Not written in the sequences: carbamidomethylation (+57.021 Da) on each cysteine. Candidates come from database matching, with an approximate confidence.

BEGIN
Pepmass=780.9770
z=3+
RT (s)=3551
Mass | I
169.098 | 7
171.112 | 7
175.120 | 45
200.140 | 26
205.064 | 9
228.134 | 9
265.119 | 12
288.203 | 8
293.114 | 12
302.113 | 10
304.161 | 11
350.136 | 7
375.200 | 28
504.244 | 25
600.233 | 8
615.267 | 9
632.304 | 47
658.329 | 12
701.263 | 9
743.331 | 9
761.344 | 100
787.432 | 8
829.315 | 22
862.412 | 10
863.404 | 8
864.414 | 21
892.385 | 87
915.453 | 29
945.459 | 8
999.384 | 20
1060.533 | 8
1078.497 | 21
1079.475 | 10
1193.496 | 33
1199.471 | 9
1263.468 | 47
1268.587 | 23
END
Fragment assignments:
  175.120 y1
  304.161 y2
  375.200 y3
  504.244 y4
  632.304 y5
  761.344 y6
  892.385 y7
  1193.496 y9
  205.064 b2
  701.263 b6
  829.315 b8
  1263.468 b12
  615.267 y5-NH3
  743.331 y6-H2O
  999.384 b10-H2O
  1199.471 b12-CH4SO
  302.113 internal DW
Peptide: M[+15.9949]GETHEGASTMDWMEQEAER, 99%
PTMs: oxidation on M1
Chemical formula: C93H141N27O38S3
Theoretical neutral mass: 2339.9093 Da
Precursor error: -0.1 ppm
Backbone bonds with an ion: 12 of 19
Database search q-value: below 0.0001
From protein: Elongation factor G (fusA, A1B023)
Residues: 40-59
Species: Paracoccus denitrificans

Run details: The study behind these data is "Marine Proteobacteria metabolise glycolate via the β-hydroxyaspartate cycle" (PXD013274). The sample was prepared from Paracoccus denitrificans PD1222. Protease for the digest: trypsin. Instrument | Q Exactive.